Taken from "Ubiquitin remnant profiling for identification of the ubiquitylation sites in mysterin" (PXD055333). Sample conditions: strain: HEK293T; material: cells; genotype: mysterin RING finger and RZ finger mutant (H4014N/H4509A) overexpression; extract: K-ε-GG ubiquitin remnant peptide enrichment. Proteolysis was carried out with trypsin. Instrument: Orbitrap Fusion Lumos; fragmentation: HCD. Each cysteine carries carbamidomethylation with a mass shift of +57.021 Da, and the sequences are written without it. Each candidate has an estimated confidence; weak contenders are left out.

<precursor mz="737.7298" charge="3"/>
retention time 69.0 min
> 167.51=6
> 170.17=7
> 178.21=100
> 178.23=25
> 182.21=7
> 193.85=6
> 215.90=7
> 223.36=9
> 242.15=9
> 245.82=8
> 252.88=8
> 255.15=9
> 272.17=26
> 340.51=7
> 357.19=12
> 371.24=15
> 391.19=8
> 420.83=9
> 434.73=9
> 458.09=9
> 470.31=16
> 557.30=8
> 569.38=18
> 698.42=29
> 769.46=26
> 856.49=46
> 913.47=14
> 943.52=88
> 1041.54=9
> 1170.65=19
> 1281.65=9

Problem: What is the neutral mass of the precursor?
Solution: Neutral mass = 3 × (m/z − 1.00728) = 2210.168 Da.

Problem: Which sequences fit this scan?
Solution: GGK[GG]TVNELQNLSSAEVVVPR - 99%

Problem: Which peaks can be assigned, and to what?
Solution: 943.52 (y9+); 856.49 (y8+); 698.42 (y6+); 769.46 (y7+); 272.17 (y2+); 1170.65 (y11+); 569.38 (y5+); 470.31 (y4+); 371.24 (y3+); 913.47 (b8+); 357.19 (b3+); 1041.54 (b9+); 242.15 (int(LQ)); 255.15 (y2-NH3+); 557.30 (b5+)